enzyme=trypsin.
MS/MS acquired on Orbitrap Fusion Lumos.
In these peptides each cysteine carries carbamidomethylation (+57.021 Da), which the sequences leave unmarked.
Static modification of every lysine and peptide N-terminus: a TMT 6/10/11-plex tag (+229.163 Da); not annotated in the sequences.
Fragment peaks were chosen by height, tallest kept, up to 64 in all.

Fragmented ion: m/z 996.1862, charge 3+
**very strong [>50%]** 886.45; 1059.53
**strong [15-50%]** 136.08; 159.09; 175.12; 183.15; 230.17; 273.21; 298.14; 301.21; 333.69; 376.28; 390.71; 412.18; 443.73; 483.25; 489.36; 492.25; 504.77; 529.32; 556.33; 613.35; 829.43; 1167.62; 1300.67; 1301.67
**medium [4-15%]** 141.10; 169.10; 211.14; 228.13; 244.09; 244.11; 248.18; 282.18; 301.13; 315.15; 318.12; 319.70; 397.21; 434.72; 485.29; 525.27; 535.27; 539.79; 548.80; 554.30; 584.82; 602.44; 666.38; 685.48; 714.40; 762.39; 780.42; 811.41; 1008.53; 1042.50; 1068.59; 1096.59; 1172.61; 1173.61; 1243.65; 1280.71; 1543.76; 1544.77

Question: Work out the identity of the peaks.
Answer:
136.08 immonium Y
141.10 int PA-CO
159.09 immonium W
169.10 int PA
175.12 y1
183.15 int PL-CO
211.14 int PL
228.13 int NI
230.17 tag ion
244.09 int EN
244.11 int GW
273.21 a1
282.18 int PLA
298.14 int PAE
301.13 int GWG
301.21 b1
315.15 int WGA
318.12 y2-NH3
412.18 int PAEN
485.29 b3
525.27 int PAENI
535.27 y4
556.33 b4
613.35 b5
714.40 b6
762.39 y6
811.41 b7-H2O
829.43 b7
886.45 b8
1042.50 y9-NH3
1059.53 y9
1068.59 a10
1096.59 b10
1167.62 b11
1172.61 y10
1173.61 y10 13C
1243.65 y11
1280.71 b12
1300.67 y12
1301.67 y12 13C
1543.76 y14
1544.77 y14 13C

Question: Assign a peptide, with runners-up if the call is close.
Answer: {"APSAGTDGPLALYGWGALPAENISLCR": "99%"}

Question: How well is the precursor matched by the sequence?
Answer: Taking 996.1813 as the calculated m/z, the error equals +4.9 ppm.

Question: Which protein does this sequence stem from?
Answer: Protein bassoon (Bsn, O88737), residues 1621 to 1647.